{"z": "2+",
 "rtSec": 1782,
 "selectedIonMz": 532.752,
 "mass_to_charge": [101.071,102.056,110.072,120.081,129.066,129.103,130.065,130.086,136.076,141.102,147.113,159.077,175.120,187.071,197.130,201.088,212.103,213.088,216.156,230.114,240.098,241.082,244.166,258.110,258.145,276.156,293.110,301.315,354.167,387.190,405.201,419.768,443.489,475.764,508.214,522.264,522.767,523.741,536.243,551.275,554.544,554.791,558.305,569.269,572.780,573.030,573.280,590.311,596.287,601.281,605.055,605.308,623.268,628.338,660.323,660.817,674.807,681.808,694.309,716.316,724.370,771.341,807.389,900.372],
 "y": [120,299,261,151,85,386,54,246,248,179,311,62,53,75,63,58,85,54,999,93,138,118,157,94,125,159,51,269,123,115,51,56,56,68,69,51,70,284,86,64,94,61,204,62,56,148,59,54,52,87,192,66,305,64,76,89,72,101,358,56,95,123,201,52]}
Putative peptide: QELASMEEK
Chance of being right: 0.99
Modifications: none
Molecular formula: C43H73N11O18S
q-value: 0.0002
Residues whose order the peaks leave open: Q1-E2
Peak assignments: 101.071 is a1 | 102.056 is immonium E | 129.103 is y1-H2O | 130.086 is y1-NH3 | 147.113 is y1 | 230.114 is a2 | 240.098 is b2-H2O | 241.082 is b2-NH3 | 258.110 is b2 | 258.145 is y2-H2O | 276.156 is y2 | 354.167 is b3-NH3 | 387.190 is y3-H2O | 405.201 is y3 | 523.741 is p-H2O²⁺ | 536.243 is y4 | 623.268 is y5 | 694.309 is y6 | 771.341 is b7-H2O | 807.389 is y7 | 900.372 is b8-H2O

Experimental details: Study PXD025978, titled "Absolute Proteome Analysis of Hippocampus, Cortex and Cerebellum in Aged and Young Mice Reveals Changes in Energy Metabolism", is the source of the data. Source organism: Mus musculus. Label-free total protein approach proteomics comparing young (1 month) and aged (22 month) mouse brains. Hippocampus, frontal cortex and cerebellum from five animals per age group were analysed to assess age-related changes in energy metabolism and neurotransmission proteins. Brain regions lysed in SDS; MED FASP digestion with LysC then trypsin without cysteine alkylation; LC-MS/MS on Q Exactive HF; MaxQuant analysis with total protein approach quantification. Conditions of this sample: strain: C57BL/10J; extract: SDS lysate, MED FASP LysC and trypsin digest. The digesting enzyme was trypsin. Spectra were acquired by HCD fragmentation; the instrument was Q Exactive HF.